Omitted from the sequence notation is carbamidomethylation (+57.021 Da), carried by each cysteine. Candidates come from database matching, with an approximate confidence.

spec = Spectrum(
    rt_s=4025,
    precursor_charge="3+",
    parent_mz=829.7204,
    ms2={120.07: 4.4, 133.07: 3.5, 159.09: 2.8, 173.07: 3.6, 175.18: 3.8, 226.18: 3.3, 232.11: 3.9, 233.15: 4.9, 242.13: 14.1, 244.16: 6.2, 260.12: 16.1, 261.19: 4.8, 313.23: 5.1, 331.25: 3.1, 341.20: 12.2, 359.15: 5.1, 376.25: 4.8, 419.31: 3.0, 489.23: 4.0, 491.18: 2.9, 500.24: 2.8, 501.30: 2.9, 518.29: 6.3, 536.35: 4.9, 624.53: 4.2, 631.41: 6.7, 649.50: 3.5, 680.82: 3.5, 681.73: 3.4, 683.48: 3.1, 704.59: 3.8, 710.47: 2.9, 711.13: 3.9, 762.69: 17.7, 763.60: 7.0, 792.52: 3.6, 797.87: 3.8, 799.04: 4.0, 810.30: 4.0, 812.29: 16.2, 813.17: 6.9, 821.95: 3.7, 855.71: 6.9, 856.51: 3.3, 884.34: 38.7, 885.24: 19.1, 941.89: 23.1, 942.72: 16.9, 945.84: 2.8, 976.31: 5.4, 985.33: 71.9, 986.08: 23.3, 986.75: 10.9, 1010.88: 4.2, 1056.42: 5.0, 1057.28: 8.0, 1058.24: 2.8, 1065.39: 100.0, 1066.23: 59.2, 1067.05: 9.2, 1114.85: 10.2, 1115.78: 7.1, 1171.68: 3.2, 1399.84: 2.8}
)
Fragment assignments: y1 (175.18), y2 (331.25), y11(2+) (624.53), y12(2+) (680.82), y13(2+) (762.69), y14(2+) (812.29), y15(2+) (855.71), y16(2+) (884.34), y17(2+) (941.89), y18(2+) (985.33), y19(2+) (1065.39), y20(2+) (1114.85), b2 (173.07), b3 (260.12), b4 (359.15), y2-H2O (313.23), b3-H2O (242.13), b4-H2O (341.20), a3 (232.11)
Candidate: DGSVCSDGSVYLSANLVESESRR (prob. 99%)
PTMs: only the fixed ones
Formula: C100H163N31O41S
Monoisotopic mass: 2486.1343 Da
Precursor mass error: +2.0 ppm
Explained intensity: 54%
Source protein: Transmembrane protein (TGME49_311230, A0A125YPQ0)
Position in protein: 4343-4365
Organism: Toxoplasma gondii
Measured neutral mass: 2486.139 Da
Order taken from the database: D1-G2, S13-S21

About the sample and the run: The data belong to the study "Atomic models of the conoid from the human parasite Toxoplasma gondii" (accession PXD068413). The analysed material came from Toxoplasma gondii. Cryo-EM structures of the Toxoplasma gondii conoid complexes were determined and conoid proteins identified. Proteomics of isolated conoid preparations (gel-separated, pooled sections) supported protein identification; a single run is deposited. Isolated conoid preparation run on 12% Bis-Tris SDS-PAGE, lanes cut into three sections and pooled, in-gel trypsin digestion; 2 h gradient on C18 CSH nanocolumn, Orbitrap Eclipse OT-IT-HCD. Digestion: trypsin. Recorded on Orbitrap Eclipse. Fragment tolerance: 0.5 m/z.